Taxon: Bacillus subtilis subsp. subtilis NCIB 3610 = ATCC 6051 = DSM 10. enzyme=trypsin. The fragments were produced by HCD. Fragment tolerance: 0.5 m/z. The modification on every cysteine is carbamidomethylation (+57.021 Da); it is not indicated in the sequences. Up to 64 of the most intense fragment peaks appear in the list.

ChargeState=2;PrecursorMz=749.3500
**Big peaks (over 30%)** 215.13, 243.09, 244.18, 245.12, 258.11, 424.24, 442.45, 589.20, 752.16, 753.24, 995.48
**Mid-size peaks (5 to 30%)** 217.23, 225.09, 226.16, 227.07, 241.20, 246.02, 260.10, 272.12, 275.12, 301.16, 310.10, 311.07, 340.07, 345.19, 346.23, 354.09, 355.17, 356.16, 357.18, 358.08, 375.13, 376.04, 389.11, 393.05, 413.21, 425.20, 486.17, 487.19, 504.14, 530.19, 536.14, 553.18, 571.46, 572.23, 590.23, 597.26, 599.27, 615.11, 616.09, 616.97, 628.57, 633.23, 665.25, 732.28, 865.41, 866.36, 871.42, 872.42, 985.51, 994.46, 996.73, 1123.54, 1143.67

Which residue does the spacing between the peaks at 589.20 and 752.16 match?
The spacing of 162.96 matches tyrosine (Y), whose residue mass is 163.06.

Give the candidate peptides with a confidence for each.
EDMQELYFPTPK (99%)

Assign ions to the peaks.
226.16 y2-H2O
227.07 b2-H2O or y2-NH3
244.18 y2
345.19 y3
358.08 b3-H2O
376.04 b3
424.24 y4-H2O or y7-H2O²⁺
442.45 y4
486.17 b4-H2O
504.14 b4
572.23 y5-NH3
589.20 y5
615.11 b5-H2O
633.23 b5
752.16 y6
865.41 y7
994.46 y8

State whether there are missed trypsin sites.
None present.

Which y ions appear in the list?
y2, y3, y4, y5, y6, y7 and y8.

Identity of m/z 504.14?
Assignment for m/z 504.14: b4, i.e. the first 4 residues (EDMQ), charge 1+.